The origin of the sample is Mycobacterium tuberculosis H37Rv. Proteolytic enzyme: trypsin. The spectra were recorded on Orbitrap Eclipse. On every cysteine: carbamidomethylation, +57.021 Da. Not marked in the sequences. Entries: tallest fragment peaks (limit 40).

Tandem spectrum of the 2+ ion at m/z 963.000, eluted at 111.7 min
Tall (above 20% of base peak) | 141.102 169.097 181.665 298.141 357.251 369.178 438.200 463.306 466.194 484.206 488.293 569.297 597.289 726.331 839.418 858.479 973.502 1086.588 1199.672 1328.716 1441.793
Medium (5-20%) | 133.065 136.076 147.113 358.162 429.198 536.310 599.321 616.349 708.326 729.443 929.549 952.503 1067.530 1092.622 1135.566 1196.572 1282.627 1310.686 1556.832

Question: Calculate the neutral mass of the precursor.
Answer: 1923.985 Da, calculated as (m/z − 1.00728) × 2.

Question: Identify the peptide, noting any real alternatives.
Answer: PAEADLELLDELQMPLK (secure)

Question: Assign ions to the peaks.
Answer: [(141.102, "a2"), (147.113, "y1"), (169.097, "b2"), (298.141, "b3"), (357.251, "y3"), (358.162, "int DLE"), (369.178, "b4"), (429.198, "int EADL"), (466.194, "b5-H2O"), (484.206, "b5"), (488.293, "y4"), (569.297, "a6"), (597.289, "b6"), (599.321, "y5-NH3"), (616.349, "y5"), (708.326, "b7-H2O"), (726.331, "b7"), (729.443, "y6"), (839.418, "b8"), (858.479, "y7"), (952.503, "b9"), (973.502, "y8"), (1067.530, "b10"), (1086.588, "y9"), (1196.572, "b11"), (1199.672, "y10"), (1328.716, "y11"), (1441.793, "y12"), (1556.832, "y13")]